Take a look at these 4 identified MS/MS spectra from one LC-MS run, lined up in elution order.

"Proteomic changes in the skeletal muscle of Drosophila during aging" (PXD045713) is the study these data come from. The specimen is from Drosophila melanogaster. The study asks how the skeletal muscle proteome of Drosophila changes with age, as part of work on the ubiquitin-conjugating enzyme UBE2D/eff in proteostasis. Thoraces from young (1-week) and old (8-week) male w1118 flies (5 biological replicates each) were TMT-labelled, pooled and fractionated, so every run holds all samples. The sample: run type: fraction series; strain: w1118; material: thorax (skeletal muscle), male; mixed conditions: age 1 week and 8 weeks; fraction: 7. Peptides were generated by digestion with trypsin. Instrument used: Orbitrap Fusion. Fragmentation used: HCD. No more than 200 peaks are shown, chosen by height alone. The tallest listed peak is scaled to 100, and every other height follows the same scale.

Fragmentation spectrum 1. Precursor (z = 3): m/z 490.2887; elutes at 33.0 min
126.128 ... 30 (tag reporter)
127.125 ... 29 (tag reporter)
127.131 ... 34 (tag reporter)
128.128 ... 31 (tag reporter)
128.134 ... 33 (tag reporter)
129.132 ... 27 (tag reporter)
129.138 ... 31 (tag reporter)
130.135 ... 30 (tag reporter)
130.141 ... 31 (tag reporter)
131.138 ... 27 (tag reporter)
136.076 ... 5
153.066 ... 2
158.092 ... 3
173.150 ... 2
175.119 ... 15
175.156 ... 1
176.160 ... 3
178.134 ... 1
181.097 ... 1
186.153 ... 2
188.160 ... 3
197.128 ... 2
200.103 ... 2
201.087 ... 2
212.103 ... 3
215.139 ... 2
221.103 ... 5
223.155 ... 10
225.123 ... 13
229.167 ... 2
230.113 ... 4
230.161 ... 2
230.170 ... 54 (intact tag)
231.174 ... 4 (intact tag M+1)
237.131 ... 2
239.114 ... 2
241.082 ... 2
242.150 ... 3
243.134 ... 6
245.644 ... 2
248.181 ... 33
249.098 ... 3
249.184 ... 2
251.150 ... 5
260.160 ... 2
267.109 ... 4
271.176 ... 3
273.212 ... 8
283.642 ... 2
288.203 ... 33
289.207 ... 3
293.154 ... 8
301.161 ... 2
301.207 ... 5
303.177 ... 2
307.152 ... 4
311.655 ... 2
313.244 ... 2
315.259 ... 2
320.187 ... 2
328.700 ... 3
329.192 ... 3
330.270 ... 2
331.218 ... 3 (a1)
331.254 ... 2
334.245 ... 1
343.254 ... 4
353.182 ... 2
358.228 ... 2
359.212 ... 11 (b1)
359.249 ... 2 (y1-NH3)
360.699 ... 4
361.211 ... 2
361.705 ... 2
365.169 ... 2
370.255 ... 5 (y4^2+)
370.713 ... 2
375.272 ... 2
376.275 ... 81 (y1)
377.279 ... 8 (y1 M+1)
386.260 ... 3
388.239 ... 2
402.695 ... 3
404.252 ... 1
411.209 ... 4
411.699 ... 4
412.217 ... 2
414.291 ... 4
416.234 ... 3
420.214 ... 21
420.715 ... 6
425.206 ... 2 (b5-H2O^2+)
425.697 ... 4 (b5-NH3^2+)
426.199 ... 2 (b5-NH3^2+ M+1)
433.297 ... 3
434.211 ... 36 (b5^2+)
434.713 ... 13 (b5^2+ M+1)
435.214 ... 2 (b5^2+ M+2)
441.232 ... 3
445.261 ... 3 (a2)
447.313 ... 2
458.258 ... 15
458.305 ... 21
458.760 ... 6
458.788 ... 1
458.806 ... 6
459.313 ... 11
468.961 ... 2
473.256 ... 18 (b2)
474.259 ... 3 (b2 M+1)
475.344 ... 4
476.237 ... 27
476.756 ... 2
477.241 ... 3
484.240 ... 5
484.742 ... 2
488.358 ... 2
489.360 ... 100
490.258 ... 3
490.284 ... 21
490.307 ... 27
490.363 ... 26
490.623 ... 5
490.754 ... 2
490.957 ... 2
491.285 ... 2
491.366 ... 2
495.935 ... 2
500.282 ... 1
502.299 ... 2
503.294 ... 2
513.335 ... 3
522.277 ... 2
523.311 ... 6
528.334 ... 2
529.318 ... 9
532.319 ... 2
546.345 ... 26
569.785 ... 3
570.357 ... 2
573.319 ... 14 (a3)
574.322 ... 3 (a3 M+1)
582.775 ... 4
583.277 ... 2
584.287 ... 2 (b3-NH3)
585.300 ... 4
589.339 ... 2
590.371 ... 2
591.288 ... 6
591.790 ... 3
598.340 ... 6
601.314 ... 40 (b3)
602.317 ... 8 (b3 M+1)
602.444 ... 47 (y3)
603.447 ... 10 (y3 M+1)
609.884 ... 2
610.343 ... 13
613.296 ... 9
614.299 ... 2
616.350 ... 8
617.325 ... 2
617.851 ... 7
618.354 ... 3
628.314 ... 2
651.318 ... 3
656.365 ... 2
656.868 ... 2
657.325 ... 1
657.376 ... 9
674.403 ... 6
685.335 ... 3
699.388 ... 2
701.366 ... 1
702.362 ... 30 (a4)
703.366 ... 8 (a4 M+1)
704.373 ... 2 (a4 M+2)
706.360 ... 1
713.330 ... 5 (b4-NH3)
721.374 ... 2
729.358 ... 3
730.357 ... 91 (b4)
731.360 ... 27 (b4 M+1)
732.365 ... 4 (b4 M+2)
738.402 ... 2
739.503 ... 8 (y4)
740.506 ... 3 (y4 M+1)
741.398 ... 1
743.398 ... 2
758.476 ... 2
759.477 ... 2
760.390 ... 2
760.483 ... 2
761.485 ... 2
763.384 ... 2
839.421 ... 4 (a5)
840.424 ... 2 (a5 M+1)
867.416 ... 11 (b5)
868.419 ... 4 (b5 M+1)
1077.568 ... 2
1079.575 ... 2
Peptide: (tmt)-ENQEHILK(tmt)
Conf.: fairly confident
Calculated mass: 1467.8451 Da | Mass error: -0.6 ppm | Protein: Inositol 1,4,5-trisphosphate receptor (Itpr, P29993) | Residues: 235-242 | Observed mass: 1467.844 Da | Order not shown by the fragments: none

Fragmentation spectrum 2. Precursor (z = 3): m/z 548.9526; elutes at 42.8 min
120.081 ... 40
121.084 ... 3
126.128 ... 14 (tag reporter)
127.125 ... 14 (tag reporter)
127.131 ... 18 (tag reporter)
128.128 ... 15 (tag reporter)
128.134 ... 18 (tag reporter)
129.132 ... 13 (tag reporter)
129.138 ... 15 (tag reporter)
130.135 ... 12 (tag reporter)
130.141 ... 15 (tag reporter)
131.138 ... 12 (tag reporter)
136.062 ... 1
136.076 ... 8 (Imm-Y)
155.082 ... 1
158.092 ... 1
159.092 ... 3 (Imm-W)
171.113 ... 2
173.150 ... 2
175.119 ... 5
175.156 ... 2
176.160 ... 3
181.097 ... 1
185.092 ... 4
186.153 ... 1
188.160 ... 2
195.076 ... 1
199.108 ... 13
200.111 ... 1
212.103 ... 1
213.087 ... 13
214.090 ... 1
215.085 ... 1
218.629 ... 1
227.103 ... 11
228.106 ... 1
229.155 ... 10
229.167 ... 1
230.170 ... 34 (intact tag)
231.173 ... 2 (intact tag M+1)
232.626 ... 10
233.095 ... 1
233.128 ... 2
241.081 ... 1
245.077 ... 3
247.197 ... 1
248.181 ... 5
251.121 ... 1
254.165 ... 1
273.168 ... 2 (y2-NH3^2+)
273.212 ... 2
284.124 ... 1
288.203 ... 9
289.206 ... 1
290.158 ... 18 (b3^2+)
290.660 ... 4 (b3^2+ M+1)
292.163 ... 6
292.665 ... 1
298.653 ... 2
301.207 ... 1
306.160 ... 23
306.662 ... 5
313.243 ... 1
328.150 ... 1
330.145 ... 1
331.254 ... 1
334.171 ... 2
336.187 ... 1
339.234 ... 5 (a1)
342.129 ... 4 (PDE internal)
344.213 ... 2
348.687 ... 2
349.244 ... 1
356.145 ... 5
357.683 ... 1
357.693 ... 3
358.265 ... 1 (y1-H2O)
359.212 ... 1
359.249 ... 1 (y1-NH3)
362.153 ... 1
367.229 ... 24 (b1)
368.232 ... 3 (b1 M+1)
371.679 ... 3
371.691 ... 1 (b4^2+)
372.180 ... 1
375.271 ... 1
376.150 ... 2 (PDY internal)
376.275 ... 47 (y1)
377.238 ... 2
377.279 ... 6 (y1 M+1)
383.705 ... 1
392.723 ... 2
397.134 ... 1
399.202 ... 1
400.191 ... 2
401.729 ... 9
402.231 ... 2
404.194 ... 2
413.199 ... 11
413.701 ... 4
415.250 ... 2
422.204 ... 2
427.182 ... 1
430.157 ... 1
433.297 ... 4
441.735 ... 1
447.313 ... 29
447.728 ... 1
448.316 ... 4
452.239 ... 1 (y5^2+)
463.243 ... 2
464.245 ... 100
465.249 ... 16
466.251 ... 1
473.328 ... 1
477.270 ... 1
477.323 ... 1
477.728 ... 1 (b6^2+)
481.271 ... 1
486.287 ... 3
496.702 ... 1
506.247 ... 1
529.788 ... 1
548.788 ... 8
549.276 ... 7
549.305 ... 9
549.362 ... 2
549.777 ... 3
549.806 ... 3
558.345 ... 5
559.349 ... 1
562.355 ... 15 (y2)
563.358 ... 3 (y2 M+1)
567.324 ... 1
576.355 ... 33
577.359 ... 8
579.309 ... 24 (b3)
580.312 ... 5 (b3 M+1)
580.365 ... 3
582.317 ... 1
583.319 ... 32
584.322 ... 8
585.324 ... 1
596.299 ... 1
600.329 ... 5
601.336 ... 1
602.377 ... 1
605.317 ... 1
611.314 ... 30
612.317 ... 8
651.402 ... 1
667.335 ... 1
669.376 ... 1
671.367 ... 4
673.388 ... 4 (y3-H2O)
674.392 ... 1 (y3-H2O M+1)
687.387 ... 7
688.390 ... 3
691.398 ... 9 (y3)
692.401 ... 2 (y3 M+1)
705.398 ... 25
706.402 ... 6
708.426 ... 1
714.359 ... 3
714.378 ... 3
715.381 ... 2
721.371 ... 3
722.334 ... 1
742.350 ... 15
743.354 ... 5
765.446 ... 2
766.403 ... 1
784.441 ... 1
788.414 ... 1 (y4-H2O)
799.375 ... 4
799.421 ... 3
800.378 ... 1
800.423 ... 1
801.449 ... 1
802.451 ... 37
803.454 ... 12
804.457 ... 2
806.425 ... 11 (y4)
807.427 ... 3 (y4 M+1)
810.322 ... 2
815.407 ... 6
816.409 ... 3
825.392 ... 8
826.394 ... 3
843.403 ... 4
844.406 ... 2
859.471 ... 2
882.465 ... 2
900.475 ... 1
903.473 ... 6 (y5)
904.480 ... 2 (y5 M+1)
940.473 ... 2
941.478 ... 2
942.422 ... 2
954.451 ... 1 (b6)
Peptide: (tmt)-HPDYPDEWK(tmt)
Conf.: fairly confident
Calculated mass: 1643.8350 Da | Mass error: +0.6 ppm | Protein: Uncharacterized protein CG7065 (CG7065, Q7YZA2) | Residues: 305-313 | Observed mass: 1643.836 Da | Order not shown by the fragments: P2-D3

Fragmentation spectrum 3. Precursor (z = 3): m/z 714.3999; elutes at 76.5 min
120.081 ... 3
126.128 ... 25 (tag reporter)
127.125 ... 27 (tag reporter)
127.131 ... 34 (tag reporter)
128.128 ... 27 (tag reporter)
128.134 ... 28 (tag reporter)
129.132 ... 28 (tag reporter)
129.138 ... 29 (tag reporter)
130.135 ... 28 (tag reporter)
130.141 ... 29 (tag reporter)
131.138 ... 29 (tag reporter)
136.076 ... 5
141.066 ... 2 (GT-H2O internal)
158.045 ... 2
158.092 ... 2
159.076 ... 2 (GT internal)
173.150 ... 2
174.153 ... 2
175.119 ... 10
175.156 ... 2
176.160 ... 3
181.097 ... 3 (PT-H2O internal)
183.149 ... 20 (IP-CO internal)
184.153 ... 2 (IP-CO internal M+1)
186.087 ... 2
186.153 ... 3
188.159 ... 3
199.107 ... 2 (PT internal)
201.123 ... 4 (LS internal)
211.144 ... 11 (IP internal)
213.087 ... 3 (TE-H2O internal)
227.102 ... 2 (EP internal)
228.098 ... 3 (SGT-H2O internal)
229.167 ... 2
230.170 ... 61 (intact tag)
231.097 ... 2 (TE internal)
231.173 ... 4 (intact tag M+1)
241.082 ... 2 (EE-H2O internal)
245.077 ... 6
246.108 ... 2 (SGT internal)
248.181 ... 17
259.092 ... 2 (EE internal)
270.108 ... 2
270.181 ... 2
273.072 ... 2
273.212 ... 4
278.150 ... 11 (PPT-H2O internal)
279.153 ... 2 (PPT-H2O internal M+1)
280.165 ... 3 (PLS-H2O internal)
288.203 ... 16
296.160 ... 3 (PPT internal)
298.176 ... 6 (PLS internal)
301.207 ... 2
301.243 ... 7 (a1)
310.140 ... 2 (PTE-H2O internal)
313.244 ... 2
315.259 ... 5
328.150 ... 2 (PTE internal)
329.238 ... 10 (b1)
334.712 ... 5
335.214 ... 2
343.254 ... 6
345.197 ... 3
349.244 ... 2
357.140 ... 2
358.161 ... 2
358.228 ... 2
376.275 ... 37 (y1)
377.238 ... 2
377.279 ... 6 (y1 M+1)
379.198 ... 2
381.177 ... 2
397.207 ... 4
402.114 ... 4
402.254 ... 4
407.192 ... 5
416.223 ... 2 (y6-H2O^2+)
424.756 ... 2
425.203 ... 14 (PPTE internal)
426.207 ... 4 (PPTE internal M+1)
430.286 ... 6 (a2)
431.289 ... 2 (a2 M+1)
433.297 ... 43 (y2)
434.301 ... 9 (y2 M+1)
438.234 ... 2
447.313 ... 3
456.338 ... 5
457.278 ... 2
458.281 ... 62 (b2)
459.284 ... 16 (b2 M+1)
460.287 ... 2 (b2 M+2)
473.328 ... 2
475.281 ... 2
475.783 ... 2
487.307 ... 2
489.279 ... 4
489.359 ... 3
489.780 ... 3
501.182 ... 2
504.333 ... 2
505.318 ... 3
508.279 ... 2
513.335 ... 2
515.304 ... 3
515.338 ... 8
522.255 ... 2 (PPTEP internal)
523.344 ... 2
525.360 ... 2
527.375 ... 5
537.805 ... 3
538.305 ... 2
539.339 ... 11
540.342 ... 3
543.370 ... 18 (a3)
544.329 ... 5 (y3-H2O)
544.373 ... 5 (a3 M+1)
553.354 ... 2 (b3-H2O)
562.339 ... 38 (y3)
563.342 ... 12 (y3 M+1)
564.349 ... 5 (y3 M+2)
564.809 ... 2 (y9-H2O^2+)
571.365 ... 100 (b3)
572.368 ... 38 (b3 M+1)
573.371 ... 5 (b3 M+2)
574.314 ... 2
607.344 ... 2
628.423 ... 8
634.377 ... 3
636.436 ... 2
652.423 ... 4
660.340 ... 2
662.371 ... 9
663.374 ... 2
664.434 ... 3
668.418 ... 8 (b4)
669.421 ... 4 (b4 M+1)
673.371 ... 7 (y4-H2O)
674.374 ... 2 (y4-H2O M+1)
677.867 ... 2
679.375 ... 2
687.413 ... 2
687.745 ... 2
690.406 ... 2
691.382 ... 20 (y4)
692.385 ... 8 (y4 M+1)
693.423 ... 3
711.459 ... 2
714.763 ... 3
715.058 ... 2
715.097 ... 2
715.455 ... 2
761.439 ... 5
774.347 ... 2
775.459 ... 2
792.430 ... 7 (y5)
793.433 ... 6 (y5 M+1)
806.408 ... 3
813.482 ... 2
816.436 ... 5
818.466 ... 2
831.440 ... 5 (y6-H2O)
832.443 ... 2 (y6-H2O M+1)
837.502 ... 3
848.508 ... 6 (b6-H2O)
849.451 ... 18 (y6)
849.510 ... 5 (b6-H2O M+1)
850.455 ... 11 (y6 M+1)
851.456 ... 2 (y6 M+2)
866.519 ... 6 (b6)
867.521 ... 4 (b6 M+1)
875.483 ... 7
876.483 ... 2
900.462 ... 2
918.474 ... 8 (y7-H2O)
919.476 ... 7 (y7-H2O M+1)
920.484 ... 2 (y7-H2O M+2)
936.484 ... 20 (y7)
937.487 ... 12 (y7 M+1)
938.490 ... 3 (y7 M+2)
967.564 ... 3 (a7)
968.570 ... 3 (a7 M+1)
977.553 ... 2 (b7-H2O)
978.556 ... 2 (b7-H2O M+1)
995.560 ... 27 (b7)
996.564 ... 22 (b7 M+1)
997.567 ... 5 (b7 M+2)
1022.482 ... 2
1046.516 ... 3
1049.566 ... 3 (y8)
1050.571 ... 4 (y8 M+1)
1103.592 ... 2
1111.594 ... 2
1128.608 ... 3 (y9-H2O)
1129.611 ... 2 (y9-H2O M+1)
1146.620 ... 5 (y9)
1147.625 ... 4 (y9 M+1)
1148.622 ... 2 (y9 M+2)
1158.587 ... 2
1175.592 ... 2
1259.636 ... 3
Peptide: (tmt)-VEIPPTEPLSGTEEGK(tmt)
Conf.: confident
Calculated mass: 2140.1669 Da | Mass error: +5.1 ppm | Protein: glutaminase (Gls, A1Z944) | Residues: 67-82 | Observed mass: 2140.178 Da | Order not shown by the fragments: P5-T6

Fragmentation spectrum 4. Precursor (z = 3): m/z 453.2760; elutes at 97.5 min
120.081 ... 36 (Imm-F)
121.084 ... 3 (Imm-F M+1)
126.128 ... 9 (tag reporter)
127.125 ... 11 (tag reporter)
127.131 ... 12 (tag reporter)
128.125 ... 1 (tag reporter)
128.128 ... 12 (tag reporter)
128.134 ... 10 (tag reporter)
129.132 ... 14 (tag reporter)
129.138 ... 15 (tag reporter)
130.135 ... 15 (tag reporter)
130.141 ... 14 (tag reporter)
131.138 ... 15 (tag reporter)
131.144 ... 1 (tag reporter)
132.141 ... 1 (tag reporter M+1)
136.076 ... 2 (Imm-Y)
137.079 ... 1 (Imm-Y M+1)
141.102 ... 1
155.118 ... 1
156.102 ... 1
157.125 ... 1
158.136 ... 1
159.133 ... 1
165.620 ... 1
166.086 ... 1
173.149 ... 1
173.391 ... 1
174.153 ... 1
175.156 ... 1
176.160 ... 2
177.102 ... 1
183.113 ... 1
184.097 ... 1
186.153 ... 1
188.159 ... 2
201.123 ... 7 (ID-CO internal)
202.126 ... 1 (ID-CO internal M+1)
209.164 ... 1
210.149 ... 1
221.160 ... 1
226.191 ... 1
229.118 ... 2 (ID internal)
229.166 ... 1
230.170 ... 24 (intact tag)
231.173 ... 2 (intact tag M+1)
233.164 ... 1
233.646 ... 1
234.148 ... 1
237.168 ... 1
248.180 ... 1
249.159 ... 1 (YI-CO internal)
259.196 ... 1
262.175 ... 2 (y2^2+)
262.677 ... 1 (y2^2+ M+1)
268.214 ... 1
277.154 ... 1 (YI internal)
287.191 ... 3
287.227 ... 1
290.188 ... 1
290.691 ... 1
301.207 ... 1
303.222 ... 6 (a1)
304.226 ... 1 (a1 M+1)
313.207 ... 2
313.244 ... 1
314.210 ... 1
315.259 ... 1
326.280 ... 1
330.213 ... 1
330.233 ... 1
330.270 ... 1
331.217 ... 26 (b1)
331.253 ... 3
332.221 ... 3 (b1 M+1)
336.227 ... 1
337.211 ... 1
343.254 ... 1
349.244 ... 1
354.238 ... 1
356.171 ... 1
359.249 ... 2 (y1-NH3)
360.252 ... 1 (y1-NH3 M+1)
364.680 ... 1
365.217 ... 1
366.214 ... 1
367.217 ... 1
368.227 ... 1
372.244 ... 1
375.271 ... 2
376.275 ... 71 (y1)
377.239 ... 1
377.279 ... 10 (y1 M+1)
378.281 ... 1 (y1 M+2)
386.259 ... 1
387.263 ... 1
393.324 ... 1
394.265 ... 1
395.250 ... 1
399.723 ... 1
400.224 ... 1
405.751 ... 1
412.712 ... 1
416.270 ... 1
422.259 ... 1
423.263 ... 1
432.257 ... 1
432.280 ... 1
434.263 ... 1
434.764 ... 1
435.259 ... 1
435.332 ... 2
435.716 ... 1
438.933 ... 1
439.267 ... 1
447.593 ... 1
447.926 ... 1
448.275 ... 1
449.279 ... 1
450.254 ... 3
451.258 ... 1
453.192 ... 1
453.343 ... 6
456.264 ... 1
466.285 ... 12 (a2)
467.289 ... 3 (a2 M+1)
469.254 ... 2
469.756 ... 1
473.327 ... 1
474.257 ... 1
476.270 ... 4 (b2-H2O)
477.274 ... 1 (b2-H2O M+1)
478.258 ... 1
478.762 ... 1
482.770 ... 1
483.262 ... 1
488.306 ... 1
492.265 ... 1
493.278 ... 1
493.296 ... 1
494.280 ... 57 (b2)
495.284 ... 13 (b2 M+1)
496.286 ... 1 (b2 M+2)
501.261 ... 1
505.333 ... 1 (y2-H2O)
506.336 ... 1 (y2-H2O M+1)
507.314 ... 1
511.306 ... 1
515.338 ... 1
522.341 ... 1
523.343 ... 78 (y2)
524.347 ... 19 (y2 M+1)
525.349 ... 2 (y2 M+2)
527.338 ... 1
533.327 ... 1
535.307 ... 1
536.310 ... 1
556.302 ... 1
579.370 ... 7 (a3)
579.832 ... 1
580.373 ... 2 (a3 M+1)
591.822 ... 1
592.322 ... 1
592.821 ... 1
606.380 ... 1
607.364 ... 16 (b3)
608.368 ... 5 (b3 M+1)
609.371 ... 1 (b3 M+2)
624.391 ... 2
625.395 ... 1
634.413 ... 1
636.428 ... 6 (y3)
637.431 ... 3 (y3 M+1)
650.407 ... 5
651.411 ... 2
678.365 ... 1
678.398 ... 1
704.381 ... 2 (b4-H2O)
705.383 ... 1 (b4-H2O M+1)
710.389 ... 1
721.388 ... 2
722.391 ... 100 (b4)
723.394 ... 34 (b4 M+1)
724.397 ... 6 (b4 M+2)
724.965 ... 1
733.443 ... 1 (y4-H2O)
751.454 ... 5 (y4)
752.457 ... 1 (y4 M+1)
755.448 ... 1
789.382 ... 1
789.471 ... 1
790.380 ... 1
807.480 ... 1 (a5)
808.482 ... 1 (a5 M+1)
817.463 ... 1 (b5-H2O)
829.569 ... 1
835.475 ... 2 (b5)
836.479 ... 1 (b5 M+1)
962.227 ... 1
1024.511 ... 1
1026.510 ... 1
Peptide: (tmt)-TYIDIFK(tmt)
Conf.: fairly confident
Calculated mass: 1356.8059 Da | Mass error: +0.2 ppm | Protein: Calpain-A (CalpA, Q11002) | Residues: 798-804 | Observed mass: 1356.806 Da | Order not shown by the fragments: none